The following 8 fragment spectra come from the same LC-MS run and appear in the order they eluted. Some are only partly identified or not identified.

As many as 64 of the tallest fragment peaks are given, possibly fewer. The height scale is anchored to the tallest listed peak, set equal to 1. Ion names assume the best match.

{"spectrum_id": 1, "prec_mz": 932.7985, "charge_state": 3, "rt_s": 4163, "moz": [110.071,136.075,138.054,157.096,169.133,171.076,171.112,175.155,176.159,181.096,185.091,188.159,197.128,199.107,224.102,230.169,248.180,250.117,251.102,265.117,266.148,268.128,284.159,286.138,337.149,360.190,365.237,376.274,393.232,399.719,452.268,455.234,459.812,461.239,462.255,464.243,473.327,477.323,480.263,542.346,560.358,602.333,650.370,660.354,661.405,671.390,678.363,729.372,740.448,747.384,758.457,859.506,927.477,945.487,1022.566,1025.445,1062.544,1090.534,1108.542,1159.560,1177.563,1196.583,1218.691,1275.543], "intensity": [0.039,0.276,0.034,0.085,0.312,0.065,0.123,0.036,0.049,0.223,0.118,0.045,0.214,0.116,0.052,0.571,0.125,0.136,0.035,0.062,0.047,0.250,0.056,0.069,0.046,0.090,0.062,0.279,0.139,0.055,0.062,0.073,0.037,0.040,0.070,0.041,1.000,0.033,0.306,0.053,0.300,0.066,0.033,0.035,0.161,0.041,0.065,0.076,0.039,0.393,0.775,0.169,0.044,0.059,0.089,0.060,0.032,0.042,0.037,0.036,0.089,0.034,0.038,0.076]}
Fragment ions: 376.274 = y1 +K(tmt); 473.327 = y2 +P; 560.358 = y3 +S; 661.405 = y4 +T; 758.457 = y5 +P; 859.506 = y6 +T; 1022.566 = y7 +Y; 1218.691 = y9 +PV; 393.232 = b1 +(tmt)-Y; 480.263 = b2 +S; 678.363 = b4 +PT; 542.346 = y3-H2O; 740.448 = y5-H2O; 462.255 = b2-H2O; 660.354 = b4-H2O; 747.384 = b5-H3PO4; 945.487 = b7-H3PO4; 1025.445 = b7-H2O; 1108.542 = b8-H3PO4; 1275.543 = b9-H2O; 365.237 = a1; 452.268 = a2; 650.370 = a4; 157.096 = internal-SP-CO; 169.133 = internal-PV-CO; 171.112 = internal-PT-CO; 181.096 = internal-PT-H2O; 185.091 = internal-SP; 197.128 = internal-PV; 199.107 = internal-PT; 251.102 = internal-YS; 265.117 = internal-TY; 266.148 = internal-SPV-H2O; 268.128 = internal-SPT-H2O; 284.159 = internal-SPV; 286.138 = internal-SPT; 360.190 = internal-PVY; 461.239 = internal-PVYT; 136.075 = Imm-Y; 230.169 = cleaved tag
ID: (tmt)-YSPTS(ph)PTYSPTSPVYTPTSPK(tmt)
Confidence in the match: 95%
Next best: none in contention

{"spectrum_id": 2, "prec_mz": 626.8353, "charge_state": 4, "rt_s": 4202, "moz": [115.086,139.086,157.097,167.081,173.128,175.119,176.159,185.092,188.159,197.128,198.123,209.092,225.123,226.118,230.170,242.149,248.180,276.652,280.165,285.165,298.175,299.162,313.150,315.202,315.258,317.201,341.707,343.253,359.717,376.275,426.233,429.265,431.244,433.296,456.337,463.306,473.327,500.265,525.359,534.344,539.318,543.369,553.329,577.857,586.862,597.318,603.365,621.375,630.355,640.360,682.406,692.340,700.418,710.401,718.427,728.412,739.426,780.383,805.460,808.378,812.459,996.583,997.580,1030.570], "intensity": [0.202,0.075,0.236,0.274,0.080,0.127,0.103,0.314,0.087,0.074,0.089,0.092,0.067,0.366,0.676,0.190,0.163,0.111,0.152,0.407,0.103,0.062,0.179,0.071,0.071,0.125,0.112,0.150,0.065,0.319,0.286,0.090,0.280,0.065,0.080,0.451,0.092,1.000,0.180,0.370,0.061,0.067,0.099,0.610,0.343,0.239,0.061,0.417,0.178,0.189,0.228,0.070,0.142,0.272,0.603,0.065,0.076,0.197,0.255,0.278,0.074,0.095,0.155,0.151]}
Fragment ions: 376.275 = y1 +K(tmt); 463.306 = y2 +S; 534.344 = y3 +A; 621.375 = y4 +S; 718.427 = y5 +P; 359.717 = y5++; 805.460 = y6 +S; 1030.570 = y8 +PQ; 317.201 = b1 +(tmt)-S; 431.244 = b2 +N; 808.378 = b5 +S(ph)PL; 603.365 = y4-H2O; 700.418 = y5-H2O; 500.265 = b3-H3PO4; 597.318 = b4-H3PO4; 710.401 = b5-H3PO4; 780.383 = a5; 280.165 = internal-LPS-H2O; 298.175 = internal-LPS; 313.150 = internal-PQS; 426.233 = internal-PSIQ; 539.318 = internal-PSIQL; 230.170 = cleaved tag
ID: (tmt)-SNS(ph)PLPSIQLQPQSPSASK(tmt)
Confidence in the match: 99%
Next best: none in contention

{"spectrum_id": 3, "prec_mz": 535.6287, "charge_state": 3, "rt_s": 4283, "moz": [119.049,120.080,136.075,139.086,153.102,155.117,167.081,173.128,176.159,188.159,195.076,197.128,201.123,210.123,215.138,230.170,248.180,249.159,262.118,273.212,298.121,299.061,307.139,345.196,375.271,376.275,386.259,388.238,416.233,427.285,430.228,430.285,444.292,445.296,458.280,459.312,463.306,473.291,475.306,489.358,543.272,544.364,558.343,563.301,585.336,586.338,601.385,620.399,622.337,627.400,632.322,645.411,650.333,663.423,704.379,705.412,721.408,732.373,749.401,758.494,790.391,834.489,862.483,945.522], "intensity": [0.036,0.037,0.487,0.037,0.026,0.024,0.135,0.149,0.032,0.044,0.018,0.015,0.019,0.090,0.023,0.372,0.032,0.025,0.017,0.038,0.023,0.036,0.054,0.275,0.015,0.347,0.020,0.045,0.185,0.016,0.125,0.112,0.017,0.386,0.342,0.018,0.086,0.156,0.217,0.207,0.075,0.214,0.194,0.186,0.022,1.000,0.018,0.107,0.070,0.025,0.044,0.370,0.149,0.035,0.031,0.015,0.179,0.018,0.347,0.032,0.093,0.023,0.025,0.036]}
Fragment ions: 376.275 = y1 +K(tmt); 543.272 = y2 +S(ph); 345.196 = b1 +(tmt)-D; 458.280 = b2 +L; 586.338 = b3 +Q; 749.401 = b4 +Y; 862.483 = b5 +I; 445.296 = y2-H3PO4; 544.364 = y3-H3PO4; 645.411 = y4-H3PO4; 758.494 = y5-H3PO4; 732.373 = b4-NH3; 945.522 = b6-H2O; 430.285 = a2; 558.343 = a3; 721.408 = a4; 834.489 = a5; 173.128 = internal-TV-CO; 197.128 = internal-IT-H2O; 201.123 = internal-TV; 215.138 = internal-IT; 136.075 = Imm-Y; 230.170 = cleaved tag
ID: (tmt)-DLQYITVS(ph)K(tmt)
Confidence in the match: 99%
Next best: none in contention

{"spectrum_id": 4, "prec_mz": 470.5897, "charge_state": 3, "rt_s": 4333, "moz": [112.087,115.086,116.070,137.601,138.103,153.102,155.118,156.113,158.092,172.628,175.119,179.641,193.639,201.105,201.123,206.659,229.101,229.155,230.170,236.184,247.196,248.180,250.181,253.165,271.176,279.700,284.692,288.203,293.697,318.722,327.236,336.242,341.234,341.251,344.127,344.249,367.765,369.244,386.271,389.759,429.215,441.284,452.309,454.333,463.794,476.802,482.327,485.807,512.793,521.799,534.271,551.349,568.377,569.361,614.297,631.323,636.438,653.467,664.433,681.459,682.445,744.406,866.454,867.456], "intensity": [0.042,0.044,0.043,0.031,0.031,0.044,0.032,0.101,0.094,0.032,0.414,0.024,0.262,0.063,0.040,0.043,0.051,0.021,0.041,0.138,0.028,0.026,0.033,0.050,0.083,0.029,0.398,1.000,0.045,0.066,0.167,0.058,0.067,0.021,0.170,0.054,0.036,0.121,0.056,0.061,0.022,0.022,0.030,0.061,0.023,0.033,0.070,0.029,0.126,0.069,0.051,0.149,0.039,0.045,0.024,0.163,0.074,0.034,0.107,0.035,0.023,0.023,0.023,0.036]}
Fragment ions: 175.119 = y1 +R; 288.203 = y2 +I; 534.271 = y4 +MD; 631.323 = y5 +P; 744.406 = y6 +L; 386.271 = b1 +(tmt)-R; 193.639 = b1++; 250.181 = b2++ +L; 158.092 = y1-NH3; 271.176 = y2-NH3; 614.297 = y5-NH3; 482.327 = b2-NH3; 568.377 = b3-H3PO4; 284.692 = b3-H3PO4++; 681.459 = b4-H3PO4; 341.234 = b4-H3PO4++; 389.759 = b5-H3PO4++; 512.793 = b7-H3PO4++; 201.105 = internal-PM-CO; 229.101 = internal-PM; 344.127 = internal-PMD; 112.087 = Imm-R-NH3; 230.170 = cleaved tag
ID: (tmt)-RLS(ph)LPMDIR
Confidence in the match: 99%
Next best: none in contention

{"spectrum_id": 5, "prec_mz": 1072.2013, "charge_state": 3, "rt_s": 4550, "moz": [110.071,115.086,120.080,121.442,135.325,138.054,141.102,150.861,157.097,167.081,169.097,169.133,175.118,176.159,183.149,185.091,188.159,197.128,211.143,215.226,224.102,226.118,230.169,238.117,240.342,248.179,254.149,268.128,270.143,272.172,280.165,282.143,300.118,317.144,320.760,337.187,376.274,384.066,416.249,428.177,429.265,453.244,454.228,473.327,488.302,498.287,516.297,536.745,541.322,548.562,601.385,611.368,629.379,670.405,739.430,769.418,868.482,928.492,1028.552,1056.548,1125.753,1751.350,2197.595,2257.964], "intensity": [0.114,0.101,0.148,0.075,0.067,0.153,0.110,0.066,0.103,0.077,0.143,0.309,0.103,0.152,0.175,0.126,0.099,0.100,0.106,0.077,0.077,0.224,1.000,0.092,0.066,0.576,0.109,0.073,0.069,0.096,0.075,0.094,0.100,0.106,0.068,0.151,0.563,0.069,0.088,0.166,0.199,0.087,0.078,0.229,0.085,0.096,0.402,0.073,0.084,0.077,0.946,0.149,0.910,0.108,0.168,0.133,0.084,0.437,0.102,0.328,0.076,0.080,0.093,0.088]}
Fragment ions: 376.274 = y1 +K(tmt); 601.385 = y3 +PQ; 429.265 = b2 +(tmt)-AQ; 516.297 = b3 +S; 629.379 = b4 +L; 928.492 = b7 +PSD; 1056.548 = b8 +Q; 670.405 = y4-H3PO4; 498.287 = b3-H2O; 611.368 = b4-H2O; 488.302 = a3; 1028.552 = a8; 254.149 = internal-PVG; 300.118 = internal-PSD; 428.177 = internal-PSDQ; 120.080 = Imm-F; 230.169 = cleaved tag
ID: (tmt)-AQSLPSDQPVGTFSPLTTSDTSS(ph)PQK(tmt)
Confidence in the match: 60%
Next best: (tmt)-AQSLPSDQPVGTFS(ph)PLTTSDTSSPQK(tmt) (confidence 10%)
The fragments leave the site open.

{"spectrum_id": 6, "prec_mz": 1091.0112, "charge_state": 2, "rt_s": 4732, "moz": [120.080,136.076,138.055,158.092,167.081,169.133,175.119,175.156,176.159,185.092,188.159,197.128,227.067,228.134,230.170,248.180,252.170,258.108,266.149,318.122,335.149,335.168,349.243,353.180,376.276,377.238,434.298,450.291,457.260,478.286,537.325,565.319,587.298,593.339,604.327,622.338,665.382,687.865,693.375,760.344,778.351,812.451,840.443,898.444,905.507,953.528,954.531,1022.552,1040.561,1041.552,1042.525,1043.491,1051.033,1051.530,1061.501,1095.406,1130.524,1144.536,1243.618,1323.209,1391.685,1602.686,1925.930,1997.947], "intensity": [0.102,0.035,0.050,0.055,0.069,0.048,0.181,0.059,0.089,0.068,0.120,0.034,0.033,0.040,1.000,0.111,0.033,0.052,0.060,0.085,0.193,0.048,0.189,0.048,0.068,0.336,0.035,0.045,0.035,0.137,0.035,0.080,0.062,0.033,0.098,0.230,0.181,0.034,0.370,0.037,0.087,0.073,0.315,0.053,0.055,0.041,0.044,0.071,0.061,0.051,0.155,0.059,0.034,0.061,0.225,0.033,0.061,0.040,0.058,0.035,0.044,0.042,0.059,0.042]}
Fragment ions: 175.119 = y1 +R; 335.149 = y2 +C(cam); 778.351 = y6; 1061.501 = y9 +PSV; 377.238 = b1 +(tmt)-F; 478.286 = b2 +T; 565.319 = b3 +S; 622.338 = b4 +G; 693.375 = b5 +A; 840.443 = b6 +F; 953.528 = b7 +L; 158.092 = y1-NH3; 318.122 = y2-NH3; 760.344 = y6-H2O; 1043.491 = y9-H2O; 1130.524 = y10-H3PO4; 1243.618 = y11-H3PO4; 604.327 = b4-H2O; 1022.552 = b8-H3PO4; 349.243 = a1; 450.291 = a2; 537.325 = a3; 665.382 = a5; 812.451 = a6; 167.081 = internal-PS-H2O; 185.092 = internal-PS; 228.134 = internal-VQ; 258.108 = internal-QE; 120.080 = Imm-F; 230.170 = cleaved tag; 954.531 = b7 isotope
ID: (tmt)-FTSGAFLS(ph)PSVSVQEC(cam)R
Confidence in the match: 80%
Next best: (tmt)-FTSGAFLSPS(ph)VSVQEC(cam)R (confidence 15%)
The fragments leave the site open.

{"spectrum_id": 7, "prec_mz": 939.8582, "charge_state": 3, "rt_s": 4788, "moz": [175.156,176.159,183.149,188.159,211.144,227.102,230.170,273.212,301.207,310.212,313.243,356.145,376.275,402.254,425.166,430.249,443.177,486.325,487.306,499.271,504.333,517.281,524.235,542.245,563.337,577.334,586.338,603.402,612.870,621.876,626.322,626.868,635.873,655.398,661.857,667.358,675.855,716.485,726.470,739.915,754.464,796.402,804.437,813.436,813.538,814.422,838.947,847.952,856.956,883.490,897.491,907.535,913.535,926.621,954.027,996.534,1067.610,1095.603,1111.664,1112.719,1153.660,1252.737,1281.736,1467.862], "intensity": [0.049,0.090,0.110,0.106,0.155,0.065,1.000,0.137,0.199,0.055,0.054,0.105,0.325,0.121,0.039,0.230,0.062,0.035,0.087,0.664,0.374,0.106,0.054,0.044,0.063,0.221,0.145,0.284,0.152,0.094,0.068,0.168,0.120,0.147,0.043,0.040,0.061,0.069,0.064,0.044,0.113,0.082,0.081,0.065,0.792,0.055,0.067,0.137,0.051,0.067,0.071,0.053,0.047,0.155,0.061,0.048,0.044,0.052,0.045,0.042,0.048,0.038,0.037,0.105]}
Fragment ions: 376.275 = y1 +K(tmt); 504.333 = y2 +Q; 603.402 = y3 +V; 716.485 = y4 +L; 813.538 = y5 +P; 926.621 = y6 +L; 1112.719 = y8 +SV; 1467.862 = y11 +PEE; 301.207 = b1 +(tmt)-A; 430.249 = b2 +E; 626.322 = b7++; 675.855 = b8++ +V; 486.325 = y2-H2O; 487.306 = y2-NH3; 612.870 = y9-NH3++; 499.271 = b3-H3PO4; 667.358 = b5-H3PO4; 796.402 = b6-H3PO4; 1153.660 = b7-H3PO4; 577.334 = b7-H3PO4++; 1252.737 = b8-H3PO4; 626.868 = b8-H3PO4++; 739.915 = b10-H3PO4++; 804.437 = b11-H3PO4++; 847.952 = b12-H3PO4++; 897.491 = b13-H3PO4++; 954.027 = b14-H3PO4++; 273.212 = a1; 402.254 = a2; 183.149 = internal-LP-CO; 211.144 = internal-LP; 227.102 = internal-PE; 310.212 = internal-VLP; 356.145 = internal-PEE; 443.177 = internal-PEES; 542.245 = internal-PEESV; 655.398 = internal-PAEK(tmt); 754.464 = internal-PAEK(tmt)V; 230.170 = cleaved tag
ID: (tmt)-AES(ph)PAEK(tmt)VPEESVLPLVQK(tmt)
Confidence in the match: 99%
Next best: none in contention

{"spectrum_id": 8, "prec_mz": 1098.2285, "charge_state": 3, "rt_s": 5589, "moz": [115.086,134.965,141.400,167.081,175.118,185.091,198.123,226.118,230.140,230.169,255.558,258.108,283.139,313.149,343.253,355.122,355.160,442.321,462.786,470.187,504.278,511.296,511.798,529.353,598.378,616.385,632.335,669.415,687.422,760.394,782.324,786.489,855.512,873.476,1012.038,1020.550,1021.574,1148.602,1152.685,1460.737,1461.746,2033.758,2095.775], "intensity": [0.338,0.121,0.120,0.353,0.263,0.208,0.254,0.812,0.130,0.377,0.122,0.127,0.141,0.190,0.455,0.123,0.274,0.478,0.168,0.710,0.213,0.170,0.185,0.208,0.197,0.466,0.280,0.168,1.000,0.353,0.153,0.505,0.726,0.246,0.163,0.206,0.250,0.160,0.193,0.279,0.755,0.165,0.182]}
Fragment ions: 175.118 = y1 +R; 504.278 = y4 +SLE; 632.335 = y5 +Q; 760.394 = y6 +Q; 873.476 = y7 +L; 1020.550 = y8 +F; 1148.602 = y9 +Q; 1460.737 = y12 +PSQ; 343.253 = b1 +(tmt)-L; 442.321 = b2 +V; 529.353 = b3 +S; 616.385 = b4 +S; 687.422 = b5 +A; 786.489 = b6 +V; 598.378 = b4-H2O; 669.415 = b5-H2O; 855.512 = b7-H3PO4; 1152.685 = b10-H3PO4; 167.081 = internal-PS-H2O; 185.091 = internal-PS; 198.123 = internal-PQ-CO; 226.118 = internal-PQ; 258.108 = internal-QE; 313.149 = internal-PSQ; 355.160 = internal-PQE; 470.187 = internal-PQED; 230.169 = cleaved tag
ID: (tmt)-LVSSAVS(ph)PSIIPQEDPSQQFLQQSLER
Confidence in the match: 95%
Next best: none in contention

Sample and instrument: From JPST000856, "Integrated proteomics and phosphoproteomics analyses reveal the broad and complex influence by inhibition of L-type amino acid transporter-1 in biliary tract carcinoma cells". Sample organism: Homo sapiens. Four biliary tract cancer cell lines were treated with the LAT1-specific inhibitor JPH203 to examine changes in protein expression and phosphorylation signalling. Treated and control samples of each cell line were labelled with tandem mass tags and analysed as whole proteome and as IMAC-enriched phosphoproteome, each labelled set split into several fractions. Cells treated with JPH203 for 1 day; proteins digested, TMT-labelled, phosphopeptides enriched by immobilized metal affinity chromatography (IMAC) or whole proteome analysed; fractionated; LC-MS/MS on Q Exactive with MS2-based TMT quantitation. Experimental condition: strain: KKU-213; material: biliary tract cancer cells; extract: IMAC phosphopeptide enrichment. Proteins were subjected to digestion with trypsin. The experiment used Q Exactive as its mass spectrometer.